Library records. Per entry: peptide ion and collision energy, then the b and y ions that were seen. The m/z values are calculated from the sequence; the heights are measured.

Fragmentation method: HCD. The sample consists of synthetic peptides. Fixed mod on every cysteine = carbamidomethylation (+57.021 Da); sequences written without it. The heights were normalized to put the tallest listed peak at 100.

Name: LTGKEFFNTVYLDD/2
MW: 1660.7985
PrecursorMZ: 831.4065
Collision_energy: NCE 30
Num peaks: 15
134.045 6 y1
215.139 35 b2
249.072 100 y2
362.156 38 y3
469.243 9 b8²⁺
519.766 46 b9²⁺
525.219 38 y4
529.298 18 b5
569.301 13 b10²⁺
676.366 26 b6
823.435 25 b7
937.478 16 b8
1038.526 37 b9
1137.594 67 b10
1300.657 33 b11

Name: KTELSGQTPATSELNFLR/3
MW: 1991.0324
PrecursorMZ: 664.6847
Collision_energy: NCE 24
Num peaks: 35
175.119 12 y1
230.150 1 b2
288.203 8 y2
359.193 2 b3
372.698 5 b7²⁺
423.222 19 b8²⁺
435.271 10 y3
439.740 4 y7²⁺
471.748 6 b9²⁺
472.277 7 b4
490.264 12 y8²⁺
507.267 10 b10²⁺
549.314 35 y4
557.791 12 b11²⁺
559.309 6 b5
574.309 100 y10²⁺
601.307 5 b12²⁺
616.330 7 b6
624.833 17 y11²⁺
662.398 47 y5
665.828 12 b13²⁺
722.370 2 b14²⁺
744.389 31 b7
791.441 29 y6
817.431 4 y15²⁺
845.436 66 b8
852.926 2 b16²⁺
878.473 37 y7
979.521 34 y8
1013.526 12 b10
1050.558 13 y9
1114.574 6 b11
1147.611 25 y10
1248.658 1 y11
1330.649 4 b13

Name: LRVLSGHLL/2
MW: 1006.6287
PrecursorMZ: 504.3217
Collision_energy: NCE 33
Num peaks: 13
132.102 1 y1
245.186 12 y2
270.192 2 b2
382.232 100 b7²⁺
438.774 15 b8²⁺
439.266 7 y4
447.780 13 y8²⁺
482.345 3 b4
526.298 2 y5
569.377 4 b5
626.398 76 b6
738.451 2 y7
763.457 63 b7

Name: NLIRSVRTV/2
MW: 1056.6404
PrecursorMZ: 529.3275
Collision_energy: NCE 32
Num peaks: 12
118.086 19 y1
219.134 37 y2
228.134 78 b2
341.218 22 b3
375.235 7 y3
415.764 19 y7²⁺
420.264 100 b7²⁺
470.788 44 b8²⁺
474.303 11 y4
497.319 19 b4
561.336 63 y5
683.420 19 b6

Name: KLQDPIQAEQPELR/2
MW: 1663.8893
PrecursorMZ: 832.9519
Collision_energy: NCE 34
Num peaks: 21
175.119 10 y1
242.186 5 b2
288.203 17 y2
370.245 10 b3
485.272 26 b4
514.298 18 y4
590.820 3 y10²⁺
642.357 14 y5
695.409 2 b6
771.400 10 y6
823.467 2 b7
842.437 23 y7
894.504 1 b8
970.495 20 y8
1023.547 2 b9
1083.579 8 y9
1151.605 2 b10
1180.632 100 y10
1295.659 17 y11
1423.718 9 y12
1536.802 6 y13

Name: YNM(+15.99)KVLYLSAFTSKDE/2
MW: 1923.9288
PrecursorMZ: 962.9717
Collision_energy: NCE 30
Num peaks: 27
148.060 7 y1
263.087 5 y2
278.114 66 b2
391.182 71 y3
425.149 59 b3
478.214 79 y4
553.244 39 b4
579.262 80 y5
600.310 5 b10²⁺
652.312 82 b5
726.330 61 y6
750.901 14 y13²⁺
765.396 50 b6
797.368 32 y7
824.419 18 y14²⁺
881.440 11 y15²⁺
884.400 80 y8
889.445 23 b15²⁺
928.460 32 b7
997.484 66 y9
1041.544 29 b8
1128.576 11 b9
1160.547 71 y10
1273.631 100 y11
1346.681 9 b11
1372.699 55 y12
1500.794 21 y13

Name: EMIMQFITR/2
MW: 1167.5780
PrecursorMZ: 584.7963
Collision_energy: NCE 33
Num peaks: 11
175.119 12 y1
261.090 46 b2
276.167 22 y2
374.174 10 b3
389.251 17 y3
398.213 4 y6²⁺
536.319 51 y4
664.378 56 y5
795.418 100 y6
908.502 48 y7
1039.543 1 y8

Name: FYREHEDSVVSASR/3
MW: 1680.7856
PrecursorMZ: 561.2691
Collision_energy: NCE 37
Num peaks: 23
175.119 13 y1
262.151 4 y2
333.188 12 y3
367.174 30 b5²⁺
420.220 75 y4
431.696 22 b6²⁺
467.240 7 b3
489.209 63 b7²⁺
519.289 100 y5
532.725 45 b8²⁺
582.259 4 b9²⁺
596.283 8 b4
618.357 21 y6
686.334 5 y12²⁺
705.389 35 y7
733.342 31 b5
767.866 9 y13²⁺
820.416 28 y8
862.384 5 b6
949.458 8 y9
977.411 12 b7
1064.443 8 b8
1163.512 4 b9

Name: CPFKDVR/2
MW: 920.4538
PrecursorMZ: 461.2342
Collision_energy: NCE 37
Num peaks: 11
175.119 16 y1
258.091 3 b2
274.187 100 y2
332.692 3 y5²⁺
381.219 11 y6²⁺
389.214 12 y3
405.159 8 b3
517.309 14 y4
648.281 2 b5
664.378 26 y5
761.430 10 y6

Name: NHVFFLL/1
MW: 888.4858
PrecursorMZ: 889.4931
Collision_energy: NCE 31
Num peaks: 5
252.109 100 b2
351.178 92 b3
498.246 30 b4
645.314 23 b5
758.398 13 b6

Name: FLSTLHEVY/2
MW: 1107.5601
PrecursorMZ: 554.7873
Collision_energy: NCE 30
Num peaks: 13
182.081 26 y1
261.160 45 b2
281.150 6 y2
348.192 3 b3
414.716 7 b7²⁺
481.253 6 y8²⁺
547.251 23 y4
660.335 9 y5
761.383 10 y6
828.425 15 b7
848.415 100 y7
927.493 16 b8
961.499 15 y8

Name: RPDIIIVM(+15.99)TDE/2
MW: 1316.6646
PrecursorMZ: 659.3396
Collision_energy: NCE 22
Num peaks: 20
148.060 18 y1
254.161 4 b2
263.087 36 y2
364.135 56 y3
369.188 3 b3
404.258 9 b7²⁺
477.776 50 b8²⁺
482.272 14 b4
511.170 75 y4
528.299 23 b9²⁺
585.813 82 b10²⁺
595.356 48 b5
610.239 47 y5
708.440 95 b6
723.323 21 y6
807.509 100 b7
836.407 8 y7
954.544 66 b8
1055.592 26 b9
1170.619 12 b10

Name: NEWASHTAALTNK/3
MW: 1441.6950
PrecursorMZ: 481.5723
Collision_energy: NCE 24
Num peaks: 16
147.113 1 y1
244.093 24 b2
261.156 2 y2
362.203 4 y3
428.238 5 y8²⁺
430.172 5 b3
471.754 17 y9²⁺
475.287 4 y4
501.209 1 b4
507.272 58 y10²⁺
546.325 7 y5
600.312 100 y11²⁺
617.362 4 y6
664.833 9 y12²⁺
718.409 5 y7
942.500 2 y9